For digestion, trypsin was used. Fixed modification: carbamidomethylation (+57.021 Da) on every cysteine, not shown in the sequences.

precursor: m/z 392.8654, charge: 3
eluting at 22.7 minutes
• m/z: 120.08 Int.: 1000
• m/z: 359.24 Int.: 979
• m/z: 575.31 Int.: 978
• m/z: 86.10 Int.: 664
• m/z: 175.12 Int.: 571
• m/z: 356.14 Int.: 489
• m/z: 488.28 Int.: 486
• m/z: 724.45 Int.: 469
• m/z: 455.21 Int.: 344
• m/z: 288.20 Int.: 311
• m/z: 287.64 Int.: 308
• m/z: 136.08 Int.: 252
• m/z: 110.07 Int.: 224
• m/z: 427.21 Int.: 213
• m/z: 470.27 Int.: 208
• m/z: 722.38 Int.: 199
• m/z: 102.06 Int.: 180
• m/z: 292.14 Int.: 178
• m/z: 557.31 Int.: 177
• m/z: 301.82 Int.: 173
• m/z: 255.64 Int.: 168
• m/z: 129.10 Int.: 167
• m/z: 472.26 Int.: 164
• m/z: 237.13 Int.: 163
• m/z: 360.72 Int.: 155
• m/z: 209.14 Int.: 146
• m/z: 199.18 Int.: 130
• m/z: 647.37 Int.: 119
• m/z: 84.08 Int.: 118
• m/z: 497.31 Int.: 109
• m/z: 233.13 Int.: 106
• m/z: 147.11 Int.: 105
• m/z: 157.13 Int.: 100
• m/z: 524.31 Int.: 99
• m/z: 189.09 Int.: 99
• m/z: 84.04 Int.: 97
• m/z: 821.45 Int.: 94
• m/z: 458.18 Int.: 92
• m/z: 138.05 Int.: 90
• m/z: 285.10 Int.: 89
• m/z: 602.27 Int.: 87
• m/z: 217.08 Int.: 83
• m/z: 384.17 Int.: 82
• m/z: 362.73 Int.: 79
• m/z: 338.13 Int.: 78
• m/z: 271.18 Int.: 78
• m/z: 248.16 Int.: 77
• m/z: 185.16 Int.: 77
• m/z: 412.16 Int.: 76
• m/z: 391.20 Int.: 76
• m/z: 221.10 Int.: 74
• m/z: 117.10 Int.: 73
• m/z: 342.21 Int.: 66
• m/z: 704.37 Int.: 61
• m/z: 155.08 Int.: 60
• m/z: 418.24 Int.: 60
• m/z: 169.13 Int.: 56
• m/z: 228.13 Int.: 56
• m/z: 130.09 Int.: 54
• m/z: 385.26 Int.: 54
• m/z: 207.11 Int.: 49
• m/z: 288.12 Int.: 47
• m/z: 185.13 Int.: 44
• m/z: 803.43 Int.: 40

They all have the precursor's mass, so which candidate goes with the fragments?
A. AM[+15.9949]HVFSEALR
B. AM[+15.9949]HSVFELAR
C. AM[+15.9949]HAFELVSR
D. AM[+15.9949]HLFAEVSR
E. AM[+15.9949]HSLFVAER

A, AM[+15.9949]HVFSEALR.

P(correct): 0.99
Peak labels:
E-H2O immonium: 84.04
L/I immonium: 86.10
E immonium: 102.06
H immonium: 110.07
F immonium: 120.08
b2-CH4SO: 155.08
internal AL-CO: 157.13
y1: 175.12
internal AL: 185.13
internal SE-CO: 189.09
internal HV-CO: 209.14
internal SE: 217.08
internal HV: 237.13
y2-NH3: 271.18
internal M[+15.9949]H: 285.10
internal SEA: 288.12
y2: 288.20
b3-CH4SO: 292.14
b3-H2O: 338.13
y3-NH3: 342.21
b3: 356.14
y3: 359.24
internal M[+15.9949]HV: 384.17
a4: 427.21
b4: 455.21
y4-H2O: 470.27
y4: 488.28
y5-H2O: 557.31
y5: 575.31
b5: 602.27
y6-H2O: 704.37
y6: 722.38
y7-H2O: 803.43
y7: 821.45